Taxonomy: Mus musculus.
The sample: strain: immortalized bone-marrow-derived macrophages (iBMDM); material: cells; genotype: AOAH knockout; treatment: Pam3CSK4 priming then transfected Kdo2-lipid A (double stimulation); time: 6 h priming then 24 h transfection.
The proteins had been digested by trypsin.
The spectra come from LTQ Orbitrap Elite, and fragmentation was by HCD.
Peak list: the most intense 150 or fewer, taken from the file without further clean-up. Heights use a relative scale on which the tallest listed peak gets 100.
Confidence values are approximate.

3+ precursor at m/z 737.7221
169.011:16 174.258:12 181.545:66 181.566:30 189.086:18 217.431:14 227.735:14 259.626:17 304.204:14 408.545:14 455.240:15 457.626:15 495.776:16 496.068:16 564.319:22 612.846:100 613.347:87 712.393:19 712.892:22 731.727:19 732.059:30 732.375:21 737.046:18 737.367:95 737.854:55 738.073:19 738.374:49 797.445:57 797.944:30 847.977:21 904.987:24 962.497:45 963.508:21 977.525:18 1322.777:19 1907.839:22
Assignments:
| m/z | ion |
|---|---|
| 564.319 | y10^2 |
| 612.846 | y11^2 |
| 712.393 | y13^2 |
| 797.445 | y15^2 |
| 847.977 | y16^2 |
| 904.987 | y17^2 |
| 962.497 | y18^2 |
| 189.086 | b2 |
| 613.347 | y11^2 M+1 |
| 712.892 | y13^2 M+1 |
| 797.944 | y15^2 M+1 |
Best match: STVDNTGLAQPPPHIPVTPNR
Est. probability: 90%
PTMs: none
Calculated mass: 2210.1444 Da
Precursor error: +0.0 ppm
Matched intensity: 41%
Bond coverage: 8 of 20
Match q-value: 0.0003
Source protein: Tensin-3 (Tns3, Q5SSZ5)
Order taken from the database: S1-T2, G7-L8, A9-Q10, P12-R21